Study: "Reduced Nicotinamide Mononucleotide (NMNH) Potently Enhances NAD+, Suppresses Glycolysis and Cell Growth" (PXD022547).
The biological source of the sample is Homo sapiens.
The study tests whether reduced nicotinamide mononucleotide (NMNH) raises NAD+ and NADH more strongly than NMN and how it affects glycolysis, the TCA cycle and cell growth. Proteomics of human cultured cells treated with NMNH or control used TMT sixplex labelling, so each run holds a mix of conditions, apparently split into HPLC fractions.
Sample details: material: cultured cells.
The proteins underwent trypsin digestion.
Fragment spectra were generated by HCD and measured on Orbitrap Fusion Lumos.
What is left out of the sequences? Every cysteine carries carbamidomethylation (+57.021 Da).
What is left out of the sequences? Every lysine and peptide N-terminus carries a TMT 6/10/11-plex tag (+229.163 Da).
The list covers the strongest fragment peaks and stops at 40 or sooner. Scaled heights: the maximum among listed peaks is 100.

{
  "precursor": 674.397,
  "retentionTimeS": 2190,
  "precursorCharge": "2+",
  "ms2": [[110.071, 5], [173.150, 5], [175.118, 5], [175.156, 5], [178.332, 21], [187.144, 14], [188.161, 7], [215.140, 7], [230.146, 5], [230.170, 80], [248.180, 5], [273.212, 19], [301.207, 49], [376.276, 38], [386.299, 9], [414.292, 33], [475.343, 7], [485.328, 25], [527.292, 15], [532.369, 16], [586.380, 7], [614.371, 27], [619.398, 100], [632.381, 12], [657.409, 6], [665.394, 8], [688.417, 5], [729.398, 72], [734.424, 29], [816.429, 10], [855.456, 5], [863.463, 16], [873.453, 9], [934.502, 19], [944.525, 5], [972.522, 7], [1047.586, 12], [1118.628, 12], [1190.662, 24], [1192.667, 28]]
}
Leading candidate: ALDDTQVK
Reliability: very likely, 90%
Mods: only the fixed ones
Chemical formula: C53[13C]8H104N12[15N]2O19
Monoisotopic mass: 1346.7811 Da
Matched intensity: 38%
Bond coverage: 4 of 7
Protein: UDP-glucose:glycoprotein glucosyltransferase 2 (UGGT2, Q9NYU1)
Residues: 245-252
Order not shown by the fragments: D3-Q6
Identified fragments: 230.170 whole tag, 273.212 a1, 301.207 b1, 376.276 y1, 386.299 a2, 414.292 b2, 475.343 y2, 586.380 y3-NH3, 665.394 precursor-H2O²⁺, 873.453 b6, 934.502 y6, 944.525 a7, 972.522 b7, 1047.586 y7